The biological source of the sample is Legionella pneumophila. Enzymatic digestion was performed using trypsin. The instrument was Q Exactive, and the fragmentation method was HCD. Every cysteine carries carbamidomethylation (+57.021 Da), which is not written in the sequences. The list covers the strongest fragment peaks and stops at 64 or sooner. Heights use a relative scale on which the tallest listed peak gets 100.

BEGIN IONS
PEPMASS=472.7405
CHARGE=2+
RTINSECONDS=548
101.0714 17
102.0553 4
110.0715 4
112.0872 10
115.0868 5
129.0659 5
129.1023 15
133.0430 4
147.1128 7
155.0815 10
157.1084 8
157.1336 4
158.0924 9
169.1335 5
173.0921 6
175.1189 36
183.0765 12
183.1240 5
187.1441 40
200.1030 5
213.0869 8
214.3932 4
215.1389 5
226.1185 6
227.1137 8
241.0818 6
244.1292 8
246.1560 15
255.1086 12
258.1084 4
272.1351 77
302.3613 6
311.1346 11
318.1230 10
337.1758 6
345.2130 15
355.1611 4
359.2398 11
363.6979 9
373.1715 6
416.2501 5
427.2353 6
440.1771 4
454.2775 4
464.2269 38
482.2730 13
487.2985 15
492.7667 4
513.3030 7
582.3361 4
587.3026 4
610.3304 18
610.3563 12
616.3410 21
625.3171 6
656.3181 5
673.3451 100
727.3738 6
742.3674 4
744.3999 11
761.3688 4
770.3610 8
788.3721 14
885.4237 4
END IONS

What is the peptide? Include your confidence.
* RDPLQCR	98%

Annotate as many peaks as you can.
101.0714,imm(Q)
112.0872,imm(R-NH3)
133.0430,imm(C(cam))
157.1084,y1-H2O
158.0924,y1-NH3
175.1189,y1
213.0869,int DP
255.1086,b2-NH3
272.1351,b2
318.1230,y2-NH3
337.1758,y5 2+
454.2775,a4
464.2269,parent-NH3 2+
482.2730,b4
582.3361,a5
610.3304,b5
656.3181,y5-NH3
673.3451,y5
742.3674,a6
770.3610,b6
788.3721,y6

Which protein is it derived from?
Acyltransferase (JBK99_02175, A0A128GNA1), residues 91 to 97 (not unique: other genes encoding it, 3).

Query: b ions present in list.
b2, b4, b5 and b6.

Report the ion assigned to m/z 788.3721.
It is y6 at m/z 788.3721: the last 6 residues (DPLQCR), charge 1+.